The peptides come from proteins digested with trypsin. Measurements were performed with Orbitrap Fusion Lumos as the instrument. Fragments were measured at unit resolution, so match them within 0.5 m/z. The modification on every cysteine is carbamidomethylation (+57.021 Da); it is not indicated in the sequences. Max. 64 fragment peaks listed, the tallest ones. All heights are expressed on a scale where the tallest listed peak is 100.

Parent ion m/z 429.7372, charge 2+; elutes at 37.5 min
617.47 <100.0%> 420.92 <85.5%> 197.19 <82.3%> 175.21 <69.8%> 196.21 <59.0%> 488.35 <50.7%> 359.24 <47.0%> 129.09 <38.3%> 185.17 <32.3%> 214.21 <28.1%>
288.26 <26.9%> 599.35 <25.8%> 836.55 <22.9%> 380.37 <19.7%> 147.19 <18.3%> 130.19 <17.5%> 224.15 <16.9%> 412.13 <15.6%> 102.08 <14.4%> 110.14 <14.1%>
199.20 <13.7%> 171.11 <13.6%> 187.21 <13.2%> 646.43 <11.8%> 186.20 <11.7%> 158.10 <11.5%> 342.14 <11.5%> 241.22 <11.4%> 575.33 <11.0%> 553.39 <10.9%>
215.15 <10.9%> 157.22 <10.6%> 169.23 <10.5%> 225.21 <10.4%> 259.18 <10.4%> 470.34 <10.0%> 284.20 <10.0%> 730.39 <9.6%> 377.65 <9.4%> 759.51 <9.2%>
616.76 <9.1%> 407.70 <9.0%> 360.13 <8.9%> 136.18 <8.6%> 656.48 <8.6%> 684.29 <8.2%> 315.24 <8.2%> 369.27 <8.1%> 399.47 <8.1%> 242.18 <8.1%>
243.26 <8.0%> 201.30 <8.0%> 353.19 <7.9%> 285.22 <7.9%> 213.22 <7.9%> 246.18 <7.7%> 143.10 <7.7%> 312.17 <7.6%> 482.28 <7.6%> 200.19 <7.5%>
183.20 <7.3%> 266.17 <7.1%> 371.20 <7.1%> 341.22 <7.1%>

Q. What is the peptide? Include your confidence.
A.
  QIEEALR, probability 99%

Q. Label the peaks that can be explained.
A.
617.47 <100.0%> [y5] 420.92 <85.5%> [precursor-H2O++] 197.19 <82.3%> [?] 175.21 <69.8%> [y1] 196.21 <59.0%> [?] 488.35 <50.7%> [y4] 359.24 <47.0%> [y3] 129.09 <38.3%> [?] 185.17 <32.3%> [?] 214.21 <28.1%> [a2]
288.26 <26.9%> [y2] 599.35 <25.8%> [y5-H2O] 836.55 <22.9%> [?] 380.37 <19.7%> [?] 147.19 <18.3%> [?] 130.19 <17.5%> [?] 224.15 <16.9%> [b2-H2O] 412.13 <15.6%> [?] 102.08 <14.4%> [?] 110.14 <14.1%> [?]
199.20 <13.7%> [?] 171.11 <13.6%> [?] 187.21 <13.2%> [?] 646.43 <11.8%> [?] 186.20 <11.7%> [?] 158.10 <11.5%> [y1-NH3] 342.14 <11.5%> [?] 241.22 <11.4%> [?] 575.33 <11.0%> [?] 553.39 <10.9%> [b5-H2O]
215.15 <10.9%> [?] 157.22 <10.6%> [y1-H2O] 169.23 <10.5%> [?] 225.21 <10.4%> [?] 259.18 <10.4%> [?] 470.34 <10.0%> [y4-H2O] 284.20 <10.0%> [?] 730.39 <9.6%> [y6] 377.65 <9.4%> [?] 759.51 <9.2%> [?]
616.76 <9.1%> [?] 407.70 <9.0%> [?] 360.13 <8.9%> [y3 iso1] 136.18 <8.6%> [?] 656.48 <8.6%> [?] 684.29 <8.2%> [b6] 315.24 <8.2%> [?] 369.27 <8.1%> [?] 399.47 <8.1%> [?] 242.18 <8.1%> [b2]
243.26 <8.0%> [?] 201.30 <8.0%> [?] 353.19 <7.9%> [b3-H2O] 285.22 <7.9%> [?] 213.22 <7.9%> [?] 246.18 <7.7%> [?] 143.10 <7.7%> [?] 312.17 <7.6%> [?] 482.28 <7.6%> [b4-H2O] 200.19 <7.5%> [?]
183.20 <7.3%> [?] 266.17 <7.1%> [?] 371.20 <7.1%> [b3] 341.22 <7.1%> [y3-H2O]